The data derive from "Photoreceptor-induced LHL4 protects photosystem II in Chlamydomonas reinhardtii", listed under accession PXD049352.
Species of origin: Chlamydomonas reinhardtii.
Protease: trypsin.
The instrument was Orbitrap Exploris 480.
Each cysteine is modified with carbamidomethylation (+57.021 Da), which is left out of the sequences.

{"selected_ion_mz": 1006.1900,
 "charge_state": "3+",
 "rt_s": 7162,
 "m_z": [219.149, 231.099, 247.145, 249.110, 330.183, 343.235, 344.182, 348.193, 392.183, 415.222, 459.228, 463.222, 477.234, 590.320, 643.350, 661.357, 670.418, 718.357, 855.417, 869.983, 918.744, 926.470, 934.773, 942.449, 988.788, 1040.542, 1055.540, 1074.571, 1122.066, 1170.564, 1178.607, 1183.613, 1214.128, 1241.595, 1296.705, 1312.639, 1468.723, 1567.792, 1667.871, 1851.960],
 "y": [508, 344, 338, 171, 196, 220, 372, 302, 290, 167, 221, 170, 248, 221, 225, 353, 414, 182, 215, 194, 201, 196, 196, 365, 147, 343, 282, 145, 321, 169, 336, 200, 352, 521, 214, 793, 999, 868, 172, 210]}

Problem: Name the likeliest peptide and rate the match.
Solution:
- FVTELALYDIANVVGVAADLSHCNTPVK	0.99

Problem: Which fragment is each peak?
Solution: {"343.235": "y3", "718.357": "y6", "855.417": "y7", "942.449": "y8", "1055.540": "y9", "1170.564": "y10", "1241.595": "y11", "1312.639": "y12", "1468.723": "y14", "1567.792": "y15", "1851.960": "y18", "926.470": "y18++", "1040.542": "y20++", "1122.066": "y21++", "1178.607": "y22++", "1214.128": "y23++", "247.145": "b2", "348.193": "b3", "477.234": "b4", "590.320": "b5", "661.357": "b6", "330.183": "b3-H2O", "459.228": "b4-H2O", "643.350": "b6-H2O", "219.149": "a2", "231.099": "internal TE", "344.182": "internal TEL", "392.183": "internal LYD", "415.222": "internal TELA", "463.222": "internal ALYD"}

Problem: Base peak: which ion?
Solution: The signal at m/z 1468.723 corresponds to y14, namely the last 14 residues (GVAADLSHCNTPVK), charge 1+.

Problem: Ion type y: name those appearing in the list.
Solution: y3, y6, y7, y8, y9, y10, y11, y12, y14, y15, y18, y20, y21, y22 and y23.